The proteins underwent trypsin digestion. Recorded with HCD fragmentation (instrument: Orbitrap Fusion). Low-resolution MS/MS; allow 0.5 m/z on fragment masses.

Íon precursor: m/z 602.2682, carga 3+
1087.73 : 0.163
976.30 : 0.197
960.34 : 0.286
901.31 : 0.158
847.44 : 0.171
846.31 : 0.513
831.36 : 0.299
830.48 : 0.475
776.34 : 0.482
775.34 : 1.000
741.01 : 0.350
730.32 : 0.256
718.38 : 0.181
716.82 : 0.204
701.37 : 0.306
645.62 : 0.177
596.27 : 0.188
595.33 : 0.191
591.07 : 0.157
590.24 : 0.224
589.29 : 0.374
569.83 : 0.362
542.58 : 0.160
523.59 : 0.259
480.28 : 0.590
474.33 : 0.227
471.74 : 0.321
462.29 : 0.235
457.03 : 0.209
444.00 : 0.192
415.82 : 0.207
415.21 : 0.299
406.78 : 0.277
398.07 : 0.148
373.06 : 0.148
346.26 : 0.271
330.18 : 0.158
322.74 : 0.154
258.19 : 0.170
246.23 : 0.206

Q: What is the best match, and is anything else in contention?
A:
  KRDEDGEEAGEDGAAQK | 0.99

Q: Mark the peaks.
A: 258.19 y2-NH3 | 322.74 b5++ | 346.26 y3 | 415.82 b7++ | 474.33 y5 | 480.28 b8++ | 589.29 y6 | 701.37 b6 | 718.38 y7 | 730.32 b14++ | 775.34 y8 | 776.34 y8 iso1 | 846.31 y9 | 847.44 y9 iso1

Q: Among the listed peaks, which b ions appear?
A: b5, b6, b7, b8 and b14.

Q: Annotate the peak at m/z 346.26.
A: Assignment for m/z 346.26: y3, i.e. the last 3 residues (AQK), charge 1+.

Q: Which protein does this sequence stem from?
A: Uncharacterized protein (At5g28740, A0A178ULT4), residues 887 to 903; number of other genes with the same peptide: 3.

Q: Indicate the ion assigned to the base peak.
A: m/z 775.34 is due to y8, that is, the last 8 residues (GEDGAAQK), charge 1+.